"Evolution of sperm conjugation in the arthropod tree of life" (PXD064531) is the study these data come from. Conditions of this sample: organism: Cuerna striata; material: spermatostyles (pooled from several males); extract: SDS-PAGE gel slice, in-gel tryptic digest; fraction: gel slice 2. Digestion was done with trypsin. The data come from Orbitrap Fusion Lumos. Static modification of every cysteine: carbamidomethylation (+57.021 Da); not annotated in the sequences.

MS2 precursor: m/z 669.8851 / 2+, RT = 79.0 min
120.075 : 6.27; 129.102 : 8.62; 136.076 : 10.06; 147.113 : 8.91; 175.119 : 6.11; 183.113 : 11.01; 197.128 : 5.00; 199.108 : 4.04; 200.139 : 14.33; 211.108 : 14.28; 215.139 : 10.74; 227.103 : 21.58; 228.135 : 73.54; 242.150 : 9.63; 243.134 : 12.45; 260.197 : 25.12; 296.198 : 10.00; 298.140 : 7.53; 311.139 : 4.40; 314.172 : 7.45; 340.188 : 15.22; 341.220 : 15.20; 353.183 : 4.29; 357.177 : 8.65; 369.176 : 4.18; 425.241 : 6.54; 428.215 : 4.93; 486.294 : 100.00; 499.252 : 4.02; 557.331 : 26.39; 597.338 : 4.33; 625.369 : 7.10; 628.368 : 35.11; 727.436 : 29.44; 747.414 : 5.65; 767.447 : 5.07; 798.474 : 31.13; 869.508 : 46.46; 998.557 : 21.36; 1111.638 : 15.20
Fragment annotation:
y1 147.113
y2 260.197
y4 486.294
y5 557.331
y6 628.368
y7 727.436
y8 798.474
y9 869.508
y10 998.557
y11 1111.638
b2 228.135
b3 341.220
y1-H2O 129.102
b2-NH3 211.108
a2 200.139
PE-CO internal 199.108
LE-CO internal 215.139
PE internal 227.103
AAV internal 242.150
LE internal 243.134
APE internal 298.140
LEA internal 314.172
PEI internal 340.188
NLE internal 357.177
AAPE internal 369.176
NLEA internal 428.215
Proposed sequence: LNLEAAVAAPEIK - 0.99
Mods: none
Theoretical neutral mass: 1337.7555 Da
Mass error: +0.1 ppm
Bond coverage: 10 of 12
Source protein: Cilia- and flagella-associated protein 43 (g.10408, A0A1B6FHM7)
Order not fixed by the main ion series: L1-N2, P10-E11